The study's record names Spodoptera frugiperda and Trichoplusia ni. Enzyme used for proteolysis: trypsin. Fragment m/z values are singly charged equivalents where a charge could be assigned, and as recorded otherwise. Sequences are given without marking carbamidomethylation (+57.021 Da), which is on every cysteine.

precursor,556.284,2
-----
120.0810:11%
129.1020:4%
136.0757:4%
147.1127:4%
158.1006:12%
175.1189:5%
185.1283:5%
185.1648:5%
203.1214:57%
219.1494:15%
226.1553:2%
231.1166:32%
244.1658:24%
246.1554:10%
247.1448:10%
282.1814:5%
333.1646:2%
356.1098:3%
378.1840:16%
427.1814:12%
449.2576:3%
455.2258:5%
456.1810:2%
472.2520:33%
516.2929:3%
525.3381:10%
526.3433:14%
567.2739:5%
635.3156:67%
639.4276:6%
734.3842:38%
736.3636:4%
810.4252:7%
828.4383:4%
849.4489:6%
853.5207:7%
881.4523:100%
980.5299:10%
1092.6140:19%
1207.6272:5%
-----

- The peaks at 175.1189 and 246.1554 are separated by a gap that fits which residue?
  Gap 71.0365: alanine (A), residue mass 71.0371.

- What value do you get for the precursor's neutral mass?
  The expression (m/z − 1.00728) × 2 evaluates to 1110.553 Da.

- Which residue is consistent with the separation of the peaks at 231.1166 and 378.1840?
  The gap equals 147.0674 and corresponds to phenylalanine (F), which has a residue mass of 147.0684.

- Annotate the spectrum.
  immonium F at 120.0810; immonium Y at 136.0757; y1 at 175.1189; a2 at 203.1214; int. VF-CO at 219.1494; b2 at 231.1166; y2 at 246.1554; int. VF at 247.1448; b3 at 378.1840; y4-NH3 at 455.2258; y4 at 472.2520; y5 at 635.3156; y6 at 734.3842; y7 at 881.4523; y8 at 980.5299

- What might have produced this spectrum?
  MVFVYPEAR
Probability: 0.99
Close rivals: none in contention

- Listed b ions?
  b2 and b3.

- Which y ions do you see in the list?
  y1, y2, y4, y5, y6, y7 and y8.